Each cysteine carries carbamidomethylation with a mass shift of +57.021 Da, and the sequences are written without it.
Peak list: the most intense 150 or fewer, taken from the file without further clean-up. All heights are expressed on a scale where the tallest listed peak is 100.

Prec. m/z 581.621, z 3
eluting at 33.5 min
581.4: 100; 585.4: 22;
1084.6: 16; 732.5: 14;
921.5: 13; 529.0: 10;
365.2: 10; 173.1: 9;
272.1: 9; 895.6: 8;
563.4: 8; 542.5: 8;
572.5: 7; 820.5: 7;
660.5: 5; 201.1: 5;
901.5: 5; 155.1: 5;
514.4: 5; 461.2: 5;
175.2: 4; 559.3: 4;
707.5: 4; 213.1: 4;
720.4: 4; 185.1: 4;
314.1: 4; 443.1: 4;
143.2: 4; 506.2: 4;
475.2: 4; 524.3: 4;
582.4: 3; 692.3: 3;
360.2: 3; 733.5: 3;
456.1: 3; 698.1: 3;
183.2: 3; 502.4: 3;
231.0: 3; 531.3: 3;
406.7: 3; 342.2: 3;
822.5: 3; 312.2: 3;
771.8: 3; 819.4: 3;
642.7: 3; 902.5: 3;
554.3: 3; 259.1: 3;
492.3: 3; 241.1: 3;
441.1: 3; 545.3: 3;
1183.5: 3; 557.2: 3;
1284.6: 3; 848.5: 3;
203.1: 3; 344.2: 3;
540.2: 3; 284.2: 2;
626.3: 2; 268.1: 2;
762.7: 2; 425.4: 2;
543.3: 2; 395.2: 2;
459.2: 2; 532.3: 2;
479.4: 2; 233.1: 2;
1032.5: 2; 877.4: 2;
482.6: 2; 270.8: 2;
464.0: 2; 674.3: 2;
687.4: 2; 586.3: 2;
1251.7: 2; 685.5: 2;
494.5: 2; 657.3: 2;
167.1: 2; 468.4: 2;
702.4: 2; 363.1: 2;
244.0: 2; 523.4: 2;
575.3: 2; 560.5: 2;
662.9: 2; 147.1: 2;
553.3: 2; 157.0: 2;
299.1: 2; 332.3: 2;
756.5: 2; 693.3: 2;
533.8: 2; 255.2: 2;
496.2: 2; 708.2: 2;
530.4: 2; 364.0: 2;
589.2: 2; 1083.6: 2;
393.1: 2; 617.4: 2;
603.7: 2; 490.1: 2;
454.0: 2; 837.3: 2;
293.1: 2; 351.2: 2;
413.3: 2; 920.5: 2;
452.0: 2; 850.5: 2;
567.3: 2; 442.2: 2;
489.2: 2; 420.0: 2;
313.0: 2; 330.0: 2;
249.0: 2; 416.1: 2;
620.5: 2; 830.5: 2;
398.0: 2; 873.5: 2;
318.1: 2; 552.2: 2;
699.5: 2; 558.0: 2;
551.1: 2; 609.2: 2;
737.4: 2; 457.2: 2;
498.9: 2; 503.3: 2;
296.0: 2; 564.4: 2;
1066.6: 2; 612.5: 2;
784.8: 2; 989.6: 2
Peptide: VTEETVYTCTGHPLK(+8.01)
How sure: 0.99
Mods: a heavy SILAC label on K15 | Formula: C69[13C]6H119N17[15N]2O26S | Intensity explained: 20% | Bond coverage: 13 of 14 | Protein match: Replication factor C subunit 5 (RFC5, P40937) | Location: 230-244 | Species: Homo sapiens | Stretches of unproven order: V1-T2
Peak labels: [(1084.6, "y9"), (921.5, "y8"), (365.2, "y3"), (173.1, "a2"), (542.5, "b9^2+"), (820.5, "y7"), (660.5, "y6"), (201.1, "b2"), (155.1, "y1"), (461.2, "y8^2+"), (559.3, "y5"), (707.5, "y12^2+"), (502.4, "y4"), (312.2, "b3-H2O"), (771.8, "y13^2+"), (1183.5, "y10"), (1284.6, "y11"), (268.1, "y2"), (459.2, "b4"), (1083.6, "b9"), (330.0, "b3"), (1066.6, "y9-H2O"), (612.5, "b11-H2O^2+")]

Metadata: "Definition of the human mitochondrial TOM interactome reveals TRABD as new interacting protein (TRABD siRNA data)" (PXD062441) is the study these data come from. This one is from Homo sapiens. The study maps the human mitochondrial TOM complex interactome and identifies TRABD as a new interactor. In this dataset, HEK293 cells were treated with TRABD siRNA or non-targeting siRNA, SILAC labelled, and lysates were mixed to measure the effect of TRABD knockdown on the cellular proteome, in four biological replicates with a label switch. Conditions of this sample: strain: HEK293 Flp-In T-REx; material: whole cell lysate; medium: SILAC DMEM high glucose with 10% dialyzed FBS; time: 72 h after siRNA transfection; silac mix: TRABD siRNA versus non-targeting siRNA. Protein digestion was performed with trypsin. How were the spectra acquired? On Orbitrap Ascend, using HCD. Fragment m/z values are accurate only to about 0.5.